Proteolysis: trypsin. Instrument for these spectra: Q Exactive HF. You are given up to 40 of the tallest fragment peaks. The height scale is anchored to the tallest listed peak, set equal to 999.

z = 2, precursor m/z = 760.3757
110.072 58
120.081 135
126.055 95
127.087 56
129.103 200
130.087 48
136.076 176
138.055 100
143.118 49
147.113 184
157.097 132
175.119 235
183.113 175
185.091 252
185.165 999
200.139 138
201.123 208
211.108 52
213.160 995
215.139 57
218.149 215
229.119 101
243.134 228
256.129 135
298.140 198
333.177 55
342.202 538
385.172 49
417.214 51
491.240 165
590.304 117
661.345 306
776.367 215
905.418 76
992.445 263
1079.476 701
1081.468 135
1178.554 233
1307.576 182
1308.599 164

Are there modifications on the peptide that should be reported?
No, none.

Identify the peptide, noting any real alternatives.
* VLEVSSEDAVNMAR (0.99)

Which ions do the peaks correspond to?
y1 +R = 175.12, y4 +NMA = 491.24, y5 +V = 590.30, y6 +A = 661.35, y7 +D = 776.37, y8 +E = 905.42, y9 +S = 992.45, y10 +S = 1079.48, y11 +V = 1178.55, y12 +E = 1307.58, b2 +VL = 213.16, b3 +E = 342.20, a2 = 185.17, internal EV-CO = 201.12, internal EV-H2O = 211.11, internal LE-CO = 215.14, internal EV = 229.12, internal LE = 243.13

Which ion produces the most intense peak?
Peak m/z 185.165 -> a2: the first 2 residues (VL), charge 1+, minus CO.

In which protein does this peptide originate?
Cysteine synthase (LOC100806420, I1L6I6), residues 292 to 305 (not unique: other genes encoding it, 1).

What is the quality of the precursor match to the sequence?
Referenced to the computed m/z of 760.3747, the error is +1.3 ppm.

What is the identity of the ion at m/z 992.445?
m/z 992.445 represents y9, namely the last 9 residues (SEDAVNMAR), charge 1+.